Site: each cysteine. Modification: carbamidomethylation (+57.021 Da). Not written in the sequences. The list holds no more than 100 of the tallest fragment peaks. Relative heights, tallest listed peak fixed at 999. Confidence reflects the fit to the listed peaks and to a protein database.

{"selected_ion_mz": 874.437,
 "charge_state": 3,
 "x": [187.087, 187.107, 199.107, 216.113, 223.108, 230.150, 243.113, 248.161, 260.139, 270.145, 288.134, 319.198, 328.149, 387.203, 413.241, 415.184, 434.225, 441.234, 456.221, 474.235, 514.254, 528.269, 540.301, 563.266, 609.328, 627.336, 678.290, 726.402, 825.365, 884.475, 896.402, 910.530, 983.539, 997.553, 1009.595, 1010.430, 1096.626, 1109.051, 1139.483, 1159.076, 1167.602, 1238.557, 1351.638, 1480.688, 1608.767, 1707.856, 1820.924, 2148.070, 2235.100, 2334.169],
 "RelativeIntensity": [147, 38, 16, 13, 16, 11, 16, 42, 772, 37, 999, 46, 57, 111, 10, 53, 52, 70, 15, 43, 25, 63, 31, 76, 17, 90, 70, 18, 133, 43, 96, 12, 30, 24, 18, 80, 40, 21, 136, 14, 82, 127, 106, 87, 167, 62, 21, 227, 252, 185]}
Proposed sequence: TWVSPTEIVKELVENAFDEDATK
Match confidence: very high, 99%
Other candidates: none
Mods: none; Elemental formula: C117H181N27O41; Monoisotopic mass: 2620.2908 Da; Explained intensity: 86%; Cleavages seen: 17 of 22; Protein: Uncharacterized protein (NVIE_005330, A0A060HDC1); Location: 33-55; Organism: Nitrososphaera viennensis; Order not fixed by the main ion series: T1-W2, P5-E7, E14-N15, T22-K23
Ion assignments: 288.134 (b2) | 260.139 (a2) | 2235.100 (y20) | 2148.070 (y19) | 2334.169 (y21) | 1608.767 (y14) | 1139.483 (y10) | 825.365 (y7) | 1238.557 (y11) | 387.203 (b3) | 1351.638 (y12) | 896.402 (y8) | 1480.688 (y13) | 1167.602 (y21(2+)) | 563.266 (y5) | 441.234 (internal PTEI) | 678.290 (y6) | 1707.856 (y15) | 328.149 (internal PTE) | 415.184 (internal SPTE) | 434.225 (y4) | 319.198 (y3) | 474.235 (b4) | 248.161 (y2) | 187.107 (internal VS) | 540.301 (internal PTEIV) | 1820.924 (y16) | 1109.051 (y20-H2O(2+)) | 199.107 (internal PT) | 456.221 (b4-H2O) | 1159.076 (y21-NH3(2+)) | 230.150 (y2-H2O)

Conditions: Taxon: Nitrososphaera viennensis EN76. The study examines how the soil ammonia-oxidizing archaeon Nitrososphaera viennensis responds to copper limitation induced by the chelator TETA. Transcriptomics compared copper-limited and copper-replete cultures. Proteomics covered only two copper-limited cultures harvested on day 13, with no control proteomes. Sample conditions: strain: EN76; material: cells; treatment: copper limitation (TETA chelator); time: 13 days; extract: TRIzol protein extract. enzyme=trypsin. Mass spectrometer: Q Exactive Plus. Fragments with a clear isotope pattern were recalculated as singly charged ions.